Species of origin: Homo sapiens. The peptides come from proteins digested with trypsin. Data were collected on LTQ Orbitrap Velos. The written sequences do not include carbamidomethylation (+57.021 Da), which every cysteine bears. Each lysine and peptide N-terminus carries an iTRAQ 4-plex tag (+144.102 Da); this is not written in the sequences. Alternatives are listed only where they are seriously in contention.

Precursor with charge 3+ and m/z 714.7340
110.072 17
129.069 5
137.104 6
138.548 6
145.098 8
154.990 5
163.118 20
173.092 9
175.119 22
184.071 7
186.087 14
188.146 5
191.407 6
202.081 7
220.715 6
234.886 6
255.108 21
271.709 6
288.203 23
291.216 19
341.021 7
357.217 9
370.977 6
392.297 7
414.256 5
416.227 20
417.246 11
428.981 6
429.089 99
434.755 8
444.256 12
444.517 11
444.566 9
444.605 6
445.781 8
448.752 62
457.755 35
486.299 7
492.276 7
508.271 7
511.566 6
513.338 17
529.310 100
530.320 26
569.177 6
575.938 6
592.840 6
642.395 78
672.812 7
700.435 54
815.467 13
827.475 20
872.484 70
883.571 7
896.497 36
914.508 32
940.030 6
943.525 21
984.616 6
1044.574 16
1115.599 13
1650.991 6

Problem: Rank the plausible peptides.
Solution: AAELIANSLATAGDGLIELR (high)

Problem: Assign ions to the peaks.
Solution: {"145.098": "internal-AT-CO", "173.092": "internal-AT", "175.119": "y1", "184.071": "internal-NS-H2O", "186.087": "internal-AN", "202.081": "internal-NS", "288.203": "y2", "357.217": "internal-LATA", "416.227": "b3", "417.246": "y3", "529.310": "b4", "642.395": "b5", "700.435": "y6", "815.467": "y7", "827.475": "b7", "872.484": "y8", "896.497": "b8-H2O", "914.508": "b8", "943.525": "y9", "1044.574": "y10", "1115.599": "y11"}

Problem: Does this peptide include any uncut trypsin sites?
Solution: Zero missed sites.

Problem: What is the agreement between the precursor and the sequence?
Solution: The calculated m/z comes out at 714.7344, for an error of -0.6 ppm.

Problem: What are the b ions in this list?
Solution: b3, b4, b5, b7 and b8.

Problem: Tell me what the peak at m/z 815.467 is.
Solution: The ion at m/z 815.467 is y7, corresponding to the last 7 residues (DGLIELR), charge 1+.